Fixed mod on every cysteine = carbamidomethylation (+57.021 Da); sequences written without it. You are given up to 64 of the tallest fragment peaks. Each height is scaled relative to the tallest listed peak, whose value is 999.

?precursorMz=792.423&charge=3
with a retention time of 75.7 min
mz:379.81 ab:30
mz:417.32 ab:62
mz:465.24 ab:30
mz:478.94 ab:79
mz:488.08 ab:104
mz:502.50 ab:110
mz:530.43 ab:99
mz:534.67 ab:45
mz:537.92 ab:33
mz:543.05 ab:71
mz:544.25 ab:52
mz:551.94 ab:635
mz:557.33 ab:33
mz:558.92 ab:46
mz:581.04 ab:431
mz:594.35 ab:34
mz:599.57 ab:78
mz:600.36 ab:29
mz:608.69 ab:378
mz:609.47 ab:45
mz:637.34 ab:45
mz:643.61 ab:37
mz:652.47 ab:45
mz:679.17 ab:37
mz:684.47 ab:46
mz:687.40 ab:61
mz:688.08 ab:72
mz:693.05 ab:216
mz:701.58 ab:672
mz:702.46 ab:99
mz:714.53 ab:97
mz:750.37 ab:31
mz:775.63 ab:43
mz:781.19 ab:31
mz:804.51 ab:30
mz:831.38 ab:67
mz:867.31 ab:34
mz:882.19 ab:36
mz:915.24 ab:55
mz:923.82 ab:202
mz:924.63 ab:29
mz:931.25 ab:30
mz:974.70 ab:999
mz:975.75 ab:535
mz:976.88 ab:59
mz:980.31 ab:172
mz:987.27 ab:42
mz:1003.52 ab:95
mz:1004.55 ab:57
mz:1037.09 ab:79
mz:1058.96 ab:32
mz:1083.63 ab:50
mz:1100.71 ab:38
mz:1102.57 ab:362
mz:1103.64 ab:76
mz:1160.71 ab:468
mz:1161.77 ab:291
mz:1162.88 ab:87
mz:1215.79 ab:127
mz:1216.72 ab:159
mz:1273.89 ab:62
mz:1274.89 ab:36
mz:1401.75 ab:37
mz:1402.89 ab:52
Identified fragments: 417.32 [y3]; 530.43 [y4]; 643.61 [y5]; 714.53 [y6]; 974.70 [y8]; 488.08 [y8 2+]; 1160.71 [y9]; 581.04 [y9 2+]; 1273.89 [y10]; 637.34 [y10 2+]; 1003.52 [b9]; 502.50 [b9 2+]; 1102.57 [b10]; 551.94 [b10 2+]; 1215.79 [b11]; 608.69 [b11 2+]; 1401.75 [b12]; 701.58 [b12 2+]; 831.38 [b14 2+]; 923.82 [b16 2+]; 980.31 [b17 2+]; 975.75 [y8 isotope]; 1004.55 [b9 isotope]; 1103.64 [b10 isotope]; 1161.77 [y9 isotope]; 1274.89 [y10 isotope]
Sequences that fit:
1. RQFGNEAAEVIWPYALLLER: confident
Chemical formula: C110H167N29O30
Calculated mass: 2374.2434 Da
Bonds covered: 8 of 19
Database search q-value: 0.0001
Neutral mass: 2374.247 Da

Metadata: Sample from Trypanosoma brucei brucei TREU927. Sample conditions: strain: TREU927; material: affinity-purified mitoribosomal small subunit assembly intermediate. Proteins were digested with trypsin. Measurements were performed with LTQ Orbitrap Elite as the instrument. Fragment tolerance: 0.5 m/z.